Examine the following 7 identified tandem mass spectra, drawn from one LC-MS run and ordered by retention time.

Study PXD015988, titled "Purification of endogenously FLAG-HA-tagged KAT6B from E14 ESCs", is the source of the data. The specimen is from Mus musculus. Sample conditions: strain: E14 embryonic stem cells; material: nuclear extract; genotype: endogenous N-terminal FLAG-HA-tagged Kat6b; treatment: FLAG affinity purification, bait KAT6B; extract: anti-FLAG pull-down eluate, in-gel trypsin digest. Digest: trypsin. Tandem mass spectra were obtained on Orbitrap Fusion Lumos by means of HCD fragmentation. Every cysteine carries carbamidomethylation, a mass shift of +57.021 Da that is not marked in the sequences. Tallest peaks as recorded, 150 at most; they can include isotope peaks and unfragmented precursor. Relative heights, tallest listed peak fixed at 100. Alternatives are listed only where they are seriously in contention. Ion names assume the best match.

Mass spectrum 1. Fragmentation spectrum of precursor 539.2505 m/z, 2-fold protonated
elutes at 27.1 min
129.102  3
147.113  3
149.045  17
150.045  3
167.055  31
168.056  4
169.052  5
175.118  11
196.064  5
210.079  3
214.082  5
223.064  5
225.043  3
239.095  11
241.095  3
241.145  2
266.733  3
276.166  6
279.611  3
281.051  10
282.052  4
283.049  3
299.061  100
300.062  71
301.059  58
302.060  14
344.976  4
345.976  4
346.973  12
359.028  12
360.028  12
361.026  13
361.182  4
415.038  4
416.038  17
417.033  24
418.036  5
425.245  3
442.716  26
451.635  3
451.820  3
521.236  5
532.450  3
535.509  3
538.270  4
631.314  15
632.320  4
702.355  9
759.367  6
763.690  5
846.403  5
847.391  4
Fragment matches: 175.118: y1 +R; 361.182: y3 +AD; 631.314: y6 +GNV; 702.355: y7 +A; 759.367: y8 +G; 846.403: y9 +S; 214.082: b3-H2O; 632.320: y6 isotope
Likeliest peptide: GSSSGAGNVADR - probable, 90%
Intensity explained: 10%
Species: Mus musculus
Order not fixed by the main ion series: G1-S3, G7-V9, A10-D11

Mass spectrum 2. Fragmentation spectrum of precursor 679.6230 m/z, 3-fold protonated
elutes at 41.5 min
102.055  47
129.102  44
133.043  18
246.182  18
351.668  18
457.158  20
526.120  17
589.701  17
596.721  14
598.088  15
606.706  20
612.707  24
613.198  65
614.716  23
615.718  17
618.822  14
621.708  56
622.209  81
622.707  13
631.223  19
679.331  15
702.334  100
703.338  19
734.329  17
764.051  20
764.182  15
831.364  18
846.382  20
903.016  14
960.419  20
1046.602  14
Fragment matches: 246.182: y2 +VK; 702.334: y6; 351.668: y6^2+; 831.364: y7 +E; 960.419: y8 +E; 846.382: b8; 129.102: y1-H2O; 457.158: int. PEDD; 102.055: Imm-E; 133.043: Imm-C(cam); 703.338: y6 isotope
Likeliest peptide: AKTEESAEACEEPEDDVK - probable, 90%
Intensity explained: 41%
Species: Mus musculus
Order not fixed by the main ion series: A1-E8, A9-C10, P13-D16, V17-K18

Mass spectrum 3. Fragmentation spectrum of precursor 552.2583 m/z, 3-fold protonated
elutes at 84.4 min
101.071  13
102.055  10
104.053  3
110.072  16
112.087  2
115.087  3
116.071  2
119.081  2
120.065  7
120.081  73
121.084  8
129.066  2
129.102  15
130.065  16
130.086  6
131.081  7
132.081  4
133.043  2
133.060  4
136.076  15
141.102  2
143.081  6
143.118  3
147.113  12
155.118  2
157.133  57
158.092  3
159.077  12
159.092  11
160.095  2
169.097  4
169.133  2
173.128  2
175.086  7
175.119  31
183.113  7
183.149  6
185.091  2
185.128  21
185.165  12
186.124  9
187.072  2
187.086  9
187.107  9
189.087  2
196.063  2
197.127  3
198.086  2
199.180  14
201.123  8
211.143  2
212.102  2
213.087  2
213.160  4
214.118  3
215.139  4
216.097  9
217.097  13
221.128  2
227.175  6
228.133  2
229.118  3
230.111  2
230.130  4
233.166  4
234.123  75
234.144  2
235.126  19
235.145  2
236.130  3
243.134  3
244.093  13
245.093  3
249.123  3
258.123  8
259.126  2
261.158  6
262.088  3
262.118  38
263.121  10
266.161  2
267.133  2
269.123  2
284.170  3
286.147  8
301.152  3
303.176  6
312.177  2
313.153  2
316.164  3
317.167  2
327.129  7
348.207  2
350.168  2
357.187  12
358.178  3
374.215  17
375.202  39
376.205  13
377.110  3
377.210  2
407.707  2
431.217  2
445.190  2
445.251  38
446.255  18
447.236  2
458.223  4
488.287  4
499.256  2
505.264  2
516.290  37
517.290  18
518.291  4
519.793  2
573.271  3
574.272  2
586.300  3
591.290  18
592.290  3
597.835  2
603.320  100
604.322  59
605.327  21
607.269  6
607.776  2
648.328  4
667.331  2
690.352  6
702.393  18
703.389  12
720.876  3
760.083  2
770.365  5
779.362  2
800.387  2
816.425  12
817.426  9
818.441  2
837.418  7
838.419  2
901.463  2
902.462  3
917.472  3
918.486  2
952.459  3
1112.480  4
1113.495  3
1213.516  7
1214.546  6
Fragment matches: 147.113: y1 +K; 284.170: y2 +H; 447.236: y3 +Y; 591.290: y5 +GS; 690.352: y6 +V; 837.418: y7 +F; 952.459: y8 +D; 1112.480: y9 +C; 1213.516: y10 +T; 607.269: y10^2+; 185.128: b2 +AI; 129.102: y1-H2O; 130.086: y1-NH3; 266.161: y2-H2O; 573.271: y5-H2O; 157.133: a2; 377.110: int. TCD; 110.072: Imm-H; 120.081: Imm-F; 133.043: Imm-C(cam); 136.076: Imm-Y; 159.092: Imm-W; 121.084: Imm-F isotope; 160.095: Imm-W isotope; 574.272: y5-H2O isotope; 592.290: y5 isotope; 607.776: y10^2+ isotope; 838.419: y7 isotope
Likeliest peptide: AIAWTCDFVGSYHK - secure, 99%
Intensity explained: 23%
Species: Mus musculus
Order not fixed by the main ion series: A1-I2, A3-W4, G10-S11

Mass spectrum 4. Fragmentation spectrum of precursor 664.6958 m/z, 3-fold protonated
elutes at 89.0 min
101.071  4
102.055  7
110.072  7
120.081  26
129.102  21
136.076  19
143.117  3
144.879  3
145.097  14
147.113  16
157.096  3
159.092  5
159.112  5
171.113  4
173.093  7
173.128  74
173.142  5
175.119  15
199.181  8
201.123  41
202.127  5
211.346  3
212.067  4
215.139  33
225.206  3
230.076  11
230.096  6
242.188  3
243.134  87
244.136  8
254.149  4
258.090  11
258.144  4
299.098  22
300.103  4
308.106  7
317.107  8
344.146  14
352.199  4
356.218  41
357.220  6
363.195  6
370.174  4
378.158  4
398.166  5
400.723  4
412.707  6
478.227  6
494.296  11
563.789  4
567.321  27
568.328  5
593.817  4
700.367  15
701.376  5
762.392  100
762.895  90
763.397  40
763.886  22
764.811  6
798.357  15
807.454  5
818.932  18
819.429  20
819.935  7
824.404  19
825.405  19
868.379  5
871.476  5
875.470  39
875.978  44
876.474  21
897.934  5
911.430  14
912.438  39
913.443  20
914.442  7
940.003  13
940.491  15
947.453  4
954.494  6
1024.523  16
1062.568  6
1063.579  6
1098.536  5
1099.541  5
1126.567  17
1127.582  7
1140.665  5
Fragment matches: 175.119: y1 +R; 567.321: y5; 824.404: y7 +PC; 412.707: y7^2+; 762.392: y13^2+; 818.932: y14^2+ +L; 875.470: y15^2+ +L; 940.003: y16^2+ +E; 243.134: b2 +IE; 356.218: b3 +L; 352.199: y3-NH3; 215.139: a2; 102.055: Imm-E; 136.076: Imm-Y; 244.136: b2 isotope; 357.220: b3 isotope; 568.328: y5 isotope; 762.895: y13^2+ isotope; 763.397: y13^2+ 2nd isotope; 819.429: y14^2+ isotope; 819.935: y14^2+ 2nd isotope; 875.978: y15^2+ isotope; 876.474: y15^2+ 2nd isotope
Likeliest peptide: IELLPSRPYVPCPTPPR - probable, 90%
Intensity explained: 50%
Species: Mus musculus
Order not fixed by the main ion series: P5-V10, P11-C12, P13-P16
Likely also present: DNSVSSFLDSTR/2 at m/z 664.31, with 230.076: b2; 317.107: b3; 363.195: y3; 478.227: y4; 825.405: y7; 912.438: y8; 1098.536: y10

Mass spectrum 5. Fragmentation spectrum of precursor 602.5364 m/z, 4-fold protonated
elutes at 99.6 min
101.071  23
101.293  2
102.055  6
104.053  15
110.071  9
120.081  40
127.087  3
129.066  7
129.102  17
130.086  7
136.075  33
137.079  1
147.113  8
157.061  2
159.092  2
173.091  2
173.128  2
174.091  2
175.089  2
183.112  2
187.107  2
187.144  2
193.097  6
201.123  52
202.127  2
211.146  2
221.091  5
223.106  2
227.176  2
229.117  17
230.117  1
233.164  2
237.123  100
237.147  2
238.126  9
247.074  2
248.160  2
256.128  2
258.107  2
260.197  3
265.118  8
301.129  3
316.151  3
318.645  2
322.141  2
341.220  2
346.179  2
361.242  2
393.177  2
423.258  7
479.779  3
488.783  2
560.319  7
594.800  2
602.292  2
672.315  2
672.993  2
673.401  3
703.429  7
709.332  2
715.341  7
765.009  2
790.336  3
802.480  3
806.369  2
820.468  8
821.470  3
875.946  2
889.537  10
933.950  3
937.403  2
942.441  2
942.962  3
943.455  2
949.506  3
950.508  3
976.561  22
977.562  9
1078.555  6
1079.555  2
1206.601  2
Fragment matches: 147.113: y1 +K; 260.197: y2 +L; 423.258: y3 +Y; 560.319: y4 +H; 673.401: y5 +I; 820.468: y6 +F; 949.506: y7 +E; 1078.555: y8 +E; 1206.601: y9 +Q; 672.315: y16^3+; 265.118: b2 +TY; 322.141: b3 +G; 393.177: b4 +A; 129.102: y1-H2O; 130.086: y1-NH3; 594.800: y9-H2O^2+; 875.946: y14-H2O^2+; 933.950: y15-NH3^2+; 237.123: a2; 129.066: int. GA; 173.091: int. TA; 193.097: int. YG-CO; 221.091: int. YG; 247.074: int. MD; 258.107: int. QE; 301.129: int. HY; 101.071: Imm-Q; 102.055: Imm-E; 104.053: Imm-M; 110.071: Imm-H; 120.081: Imm-F; 136.075: Imm-Y; 137.079: Imm-Y isotope; 238.126: a2 isotope; 821.470: y6 isotope; 950.508: y7 isotope; 1079.555: y8 isotope
Likeliest peptide: TYGAMDDKTAFQEEFIHYLK - secure, 99%
Intensity explained: 64%
Species: Mus musculus
Order not fixed by the main ion series: T1-Y2, M5-F11
Likely also present: DLSSVQTLLTK/2 at m/z 602.84, with 229.117: b2; 248.160: y2; 316.151: b3; 361.242: y3; 703.429: y6; 889.537: y8; 976.561: y9

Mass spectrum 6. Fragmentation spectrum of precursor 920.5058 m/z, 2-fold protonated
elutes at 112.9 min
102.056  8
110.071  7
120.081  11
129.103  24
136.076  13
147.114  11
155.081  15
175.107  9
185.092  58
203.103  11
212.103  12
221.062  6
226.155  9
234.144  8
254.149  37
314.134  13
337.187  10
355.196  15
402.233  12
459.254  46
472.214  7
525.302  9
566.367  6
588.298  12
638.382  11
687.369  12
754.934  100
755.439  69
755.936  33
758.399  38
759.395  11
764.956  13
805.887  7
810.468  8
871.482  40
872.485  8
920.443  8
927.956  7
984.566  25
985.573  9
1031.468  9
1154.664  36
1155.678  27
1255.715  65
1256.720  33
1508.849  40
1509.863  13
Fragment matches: 147.114: y1 +K; 234.144: y2 +S; 402.233: y4 +PA; 459.254: y5 +G; 588.298: y6 +E; 687.369: y7 +V; 758.399: y8 +A; 871.482: y9 +L; 984.566: y10 +I; 1154.664: y12 +GL; 1255.715: y13 +T; 1508.849: y16 +PGV; 754.934: y16^2+; 203.103: b2 +TT; 129.103: y1-H2O; 185.092: b2-H2O; 314.134: b3-H2O; 175.107: a2; 155.081: int. PG; 254.149: int. PGV; 355.196: int. PGVT; 525.302: int. PGVTGL; 102.056: Imm-E; 755.439: y16^2+ isotope; 755.936: y16^2+ 2nd isotope; 872.485: y9 isotope; 985.573: y10 isotope; 1256.720: y13 isotope; 1509.863: y16 isotope
Likeliest peptide: TTEPGVTGLILAVEGPASK - secure, 99%
Intensity explained: 82%
Species: Mus musculus
Order not fixed by the main ion series: P4-V6, G8-L9, P16-A17

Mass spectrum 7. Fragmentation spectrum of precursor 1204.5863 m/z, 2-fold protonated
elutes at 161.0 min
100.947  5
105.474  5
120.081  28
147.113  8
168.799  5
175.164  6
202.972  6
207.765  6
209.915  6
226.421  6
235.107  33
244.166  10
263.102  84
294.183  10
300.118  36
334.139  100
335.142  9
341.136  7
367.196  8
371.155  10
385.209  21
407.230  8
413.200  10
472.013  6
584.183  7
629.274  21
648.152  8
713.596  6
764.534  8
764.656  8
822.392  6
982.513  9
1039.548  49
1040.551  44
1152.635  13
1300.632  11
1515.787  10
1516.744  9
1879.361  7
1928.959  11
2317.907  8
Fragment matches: 147.113: y1 +K; 294.183: y2 +F; 982.513: y8; 1039.548: y9 +G; 1152.635: y10 +L; 1515.787: y13 +TDF; 263.102: b2 +DF; 334.139: b3 +A; 235.107: a2; 300.118: int. PSD; 413.200: int. PSDI; 629.274: int. PSDITD; 120.081: Imm-F; 335.142: b3 isotope; 1040.551: y9 isotope
Likeliest peptide: DFAFPSDITDFLGPSYLEVFK - probable, 90%
Intensity explained: 69%
Species: Mus musculus
Order not fixed by the main ion series: D1-F2, F4-I8, T9-F11, P14-V19